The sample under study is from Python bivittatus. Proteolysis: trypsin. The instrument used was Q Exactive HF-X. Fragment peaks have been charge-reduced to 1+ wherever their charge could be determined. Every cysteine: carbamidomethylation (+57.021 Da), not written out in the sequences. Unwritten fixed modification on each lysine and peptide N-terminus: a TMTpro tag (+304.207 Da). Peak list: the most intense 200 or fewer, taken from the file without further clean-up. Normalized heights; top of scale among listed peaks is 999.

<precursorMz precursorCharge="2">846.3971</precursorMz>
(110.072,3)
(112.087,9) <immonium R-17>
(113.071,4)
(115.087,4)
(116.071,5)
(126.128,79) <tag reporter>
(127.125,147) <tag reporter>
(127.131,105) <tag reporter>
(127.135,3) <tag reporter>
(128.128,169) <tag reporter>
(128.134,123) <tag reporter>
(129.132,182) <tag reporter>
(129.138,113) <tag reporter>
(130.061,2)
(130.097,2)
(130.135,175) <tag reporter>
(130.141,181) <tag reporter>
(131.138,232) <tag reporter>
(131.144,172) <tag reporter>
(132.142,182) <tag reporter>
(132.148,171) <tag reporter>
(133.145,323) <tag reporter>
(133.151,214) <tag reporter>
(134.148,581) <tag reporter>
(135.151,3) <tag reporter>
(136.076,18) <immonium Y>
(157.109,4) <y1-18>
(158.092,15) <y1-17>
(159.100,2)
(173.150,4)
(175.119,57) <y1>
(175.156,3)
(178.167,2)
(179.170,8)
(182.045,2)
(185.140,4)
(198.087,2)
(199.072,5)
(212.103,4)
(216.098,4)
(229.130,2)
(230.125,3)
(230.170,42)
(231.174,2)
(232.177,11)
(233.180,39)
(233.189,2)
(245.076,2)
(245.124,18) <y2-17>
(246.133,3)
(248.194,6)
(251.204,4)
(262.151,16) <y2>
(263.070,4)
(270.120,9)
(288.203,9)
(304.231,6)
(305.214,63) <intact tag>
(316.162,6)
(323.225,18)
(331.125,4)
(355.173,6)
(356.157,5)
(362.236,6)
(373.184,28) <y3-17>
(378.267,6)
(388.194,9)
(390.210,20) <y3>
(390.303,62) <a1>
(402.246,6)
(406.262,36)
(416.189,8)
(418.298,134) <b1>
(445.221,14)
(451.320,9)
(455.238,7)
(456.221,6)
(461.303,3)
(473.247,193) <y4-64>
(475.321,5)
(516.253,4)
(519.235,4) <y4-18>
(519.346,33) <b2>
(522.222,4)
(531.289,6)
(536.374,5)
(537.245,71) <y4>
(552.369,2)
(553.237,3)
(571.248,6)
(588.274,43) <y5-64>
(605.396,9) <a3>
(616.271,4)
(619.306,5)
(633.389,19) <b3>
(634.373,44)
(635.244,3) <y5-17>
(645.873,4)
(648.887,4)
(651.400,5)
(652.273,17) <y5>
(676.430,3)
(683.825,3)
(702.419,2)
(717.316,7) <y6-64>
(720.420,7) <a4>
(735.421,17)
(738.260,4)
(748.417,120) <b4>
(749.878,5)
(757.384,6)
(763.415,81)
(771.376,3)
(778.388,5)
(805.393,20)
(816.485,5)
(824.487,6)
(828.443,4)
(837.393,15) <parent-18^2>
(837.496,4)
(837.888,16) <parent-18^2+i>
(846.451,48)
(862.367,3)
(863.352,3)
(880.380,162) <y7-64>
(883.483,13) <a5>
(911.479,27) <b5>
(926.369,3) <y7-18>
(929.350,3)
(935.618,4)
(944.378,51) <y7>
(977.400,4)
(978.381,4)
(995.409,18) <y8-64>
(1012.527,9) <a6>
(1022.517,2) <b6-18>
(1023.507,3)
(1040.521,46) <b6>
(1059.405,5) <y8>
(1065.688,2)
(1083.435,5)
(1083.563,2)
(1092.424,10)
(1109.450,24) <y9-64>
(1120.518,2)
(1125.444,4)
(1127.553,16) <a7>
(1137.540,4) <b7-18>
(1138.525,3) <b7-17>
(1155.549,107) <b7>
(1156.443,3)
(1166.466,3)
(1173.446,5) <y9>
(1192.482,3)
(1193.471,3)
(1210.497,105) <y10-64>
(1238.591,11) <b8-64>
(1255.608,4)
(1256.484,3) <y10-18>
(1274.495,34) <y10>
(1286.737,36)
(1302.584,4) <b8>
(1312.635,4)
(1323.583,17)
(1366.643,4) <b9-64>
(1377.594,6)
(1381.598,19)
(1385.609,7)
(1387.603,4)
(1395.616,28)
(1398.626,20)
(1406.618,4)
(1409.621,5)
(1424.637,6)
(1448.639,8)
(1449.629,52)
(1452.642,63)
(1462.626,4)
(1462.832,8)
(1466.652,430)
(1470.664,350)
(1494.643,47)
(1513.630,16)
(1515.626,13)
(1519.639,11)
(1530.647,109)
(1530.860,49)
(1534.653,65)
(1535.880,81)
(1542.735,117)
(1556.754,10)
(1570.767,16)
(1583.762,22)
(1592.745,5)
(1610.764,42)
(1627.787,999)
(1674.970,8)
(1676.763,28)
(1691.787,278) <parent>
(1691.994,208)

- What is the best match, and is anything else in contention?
  1. ITNDYEDM(+15.99)QSR | 0.99

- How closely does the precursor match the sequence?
  A theoretical m/z of 846.3969 puts the error at +0.2 ppm.